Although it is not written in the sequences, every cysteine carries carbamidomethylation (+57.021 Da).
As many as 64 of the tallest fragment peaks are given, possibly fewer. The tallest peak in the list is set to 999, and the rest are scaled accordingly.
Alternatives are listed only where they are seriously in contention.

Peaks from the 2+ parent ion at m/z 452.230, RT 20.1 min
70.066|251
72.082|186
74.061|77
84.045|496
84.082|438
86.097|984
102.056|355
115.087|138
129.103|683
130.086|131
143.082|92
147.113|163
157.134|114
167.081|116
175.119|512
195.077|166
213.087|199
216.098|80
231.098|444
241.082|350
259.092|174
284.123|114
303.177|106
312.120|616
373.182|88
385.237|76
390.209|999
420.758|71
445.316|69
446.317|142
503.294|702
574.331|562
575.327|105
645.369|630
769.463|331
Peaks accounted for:
175.119: y1 +R
303.177: y2 +Q
390.209: y3 +S
503.294: y4 +L
574.331: y5 +A
645.369: y6 +A
259.092: b2 +EE
373.182: y3-NH3
241.082: b2-H2O
312.120: b3-H2O
102.056: a1
231.098: a2
115.087: internal AA-CO
143.082: internal AA
216.098: internal SQ
84.045: imm(E-H2O)
86.097: imm(L/I)
Hits: {"EEAALSQR": "firm"}
Formula: C36H62N12O15
Calculated monoisotopic mass: 902.4458 Da
Explained intensity: 68%
Cleavages seen: 6 of 7
Protein match: SURP motif domain-containing protein (LMXM_19_0650, E9AS17)
Position in protein: 665-672
Protein's organism: Leishmania mexicana
Precursor neutral mass: 902.445 Da
Order not fixed by the main ion series: none

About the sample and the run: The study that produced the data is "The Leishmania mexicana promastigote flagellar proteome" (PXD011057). The sample was prepared from Leishmania mexicana MHOM/GT/2001/U1103. Calcium shock and shearing, sucrose gradient centrifugation, 1% octylglucoside soluble/insoluble split; SDS-PAGE lanes cut into eight gel slices, TCEP/iodoacetamide, PNGase F deglycosylation, trypsin digestion, C18 desalting; Ultimate 3000 RSLCnano coupled to Q Exactive Orbitrap. Recorded for this sample: run type: fraction series; time: promastigote stage; material: deflagellated cell bodies; extract: detergent-soluble (1% octylglucoside supernatant); fraction: gel slice 3. Digestion of the proteins employed trypsin. Run on Q Exactive.